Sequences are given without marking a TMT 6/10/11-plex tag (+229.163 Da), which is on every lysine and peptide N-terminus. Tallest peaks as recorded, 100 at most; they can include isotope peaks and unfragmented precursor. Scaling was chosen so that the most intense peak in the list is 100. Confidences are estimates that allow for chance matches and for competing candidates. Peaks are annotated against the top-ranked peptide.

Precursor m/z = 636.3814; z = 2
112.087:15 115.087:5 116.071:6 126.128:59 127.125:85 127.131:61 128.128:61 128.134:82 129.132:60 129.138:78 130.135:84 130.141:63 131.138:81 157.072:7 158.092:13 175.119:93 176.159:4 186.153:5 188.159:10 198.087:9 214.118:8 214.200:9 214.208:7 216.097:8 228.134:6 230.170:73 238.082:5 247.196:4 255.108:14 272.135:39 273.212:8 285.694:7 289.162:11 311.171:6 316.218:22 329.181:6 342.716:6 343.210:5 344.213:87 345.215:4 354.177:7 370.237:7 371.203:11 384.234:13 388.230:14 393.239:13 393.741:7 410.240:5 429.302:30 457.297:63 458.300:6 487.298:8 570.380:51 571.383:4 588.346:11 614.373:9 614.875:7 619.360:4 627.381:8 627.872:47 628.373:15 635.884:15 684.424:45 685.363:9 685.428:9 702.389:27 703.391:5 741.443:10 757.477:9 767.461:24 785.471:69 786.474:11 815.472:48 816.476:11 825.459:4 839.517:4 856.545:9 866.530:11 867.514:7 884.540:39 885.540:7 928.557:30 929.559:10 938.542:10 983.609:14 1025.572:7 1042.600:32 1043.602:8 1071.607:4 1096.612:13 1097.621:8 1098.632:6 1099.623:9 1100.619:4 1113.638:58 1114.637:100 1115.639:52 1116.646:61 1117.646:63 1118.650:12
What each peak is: 175.119 -> y1 +R | 289.162 -> y2 +N | 388.230 -> y3 +V | 487.298 -> y4 +V | 588.346 -> y5 +T | 702.389 -> y6 +N | 815.472 -> y7 +L | 928.557 -> y8 +I | 344.213 -> b1 +N | 457.297 -> b2 +I | 570.380 -> b3 +L | 684.424 -> b4 +N | 785.471 -> b5 +T | 884.540 -> b6 +V | 983.609 -> b7 +V | 158.092 -> y1-NH3 | 272.135 -> y2-NH3 | 371.203 -> y3-NH3 | 685.363 -> y6-NH3 | 767.461 -> b5-H2O | 866.530 -> b6-H2O | 867.514 -> b6-NH3 | 316.218 -> a1 | 429.302 -> a2 | 757.477 -> a5 | 856.545 -> a6 | 627.381 -> parent-H2O++ | 627.872 -> parent-NH3++ | 198.087 -> NT-H2O internal | 214.118 -> VN internal | 216.097 -> NT internal | 228.134 -> LN internal | 311.171 -> LNT-H2O internal | 329.181 -> LNT internal | 112.087 -> immonium R-NH3 | 230.170 -> whole tag | 126.128 -> reporter | 127.125 -> reporter | 127.131 -> reporter | 128.128 -> reporter | 128.134 -> reporter | 129.132 -> reporter | 129.138 -> reporter | 130.135 -> reporter | 130.141 -> reporter | 131.138 -> reporter | 345.215 -> b1 iso1 | 458.300 -> b2 iso1 | 571.383 -> b3 iso1 | 628.373 -> parent-NH3++ iso1 | 685.428 -> b4 iso1 | 703.391 -> y6 iso1 | 786.474 -> b5 iso1 | 816.476 -> y7 iso1 | 885.540 -> b6 iso1 | 929.559 -> y8 iso1
Proposed peptide: NILNTVVNR
Assignment confidence: very high, 99%
Modified residues: only the fixed ones
Precursor error: -6.1 ppm
Backbone bonds with an ion: 8 of 8
Source protein: Calpain-3 (CAPN3, A0A5F5Q268)
Location: 675-683
Measured neutral mass: 1270.748 Da
Order taken from the database: none

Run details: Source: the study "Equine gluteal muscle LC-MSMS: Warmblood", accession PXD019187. The sample was obtained from Equus caballus. The study asks which molecular changes drive myofibrillar myopathy (MFM) in Warmblood horses. Gluteus medius biopsies from 5 MFM and 4 control Warmblood horses were profiled by TMT10 quantitative proteomics alongside a separate mRNA-seq dataset. Recorded for this sample: strain: Warmblood; material: gluteus medius muscle; mixed groups: myofibrillar myopathy and control horses in one TMT10 set; extract: RIPA buffer protein extract, tryptic peptides. The proteins were cleaved with trypsin. The instrument was Q Exactive HF.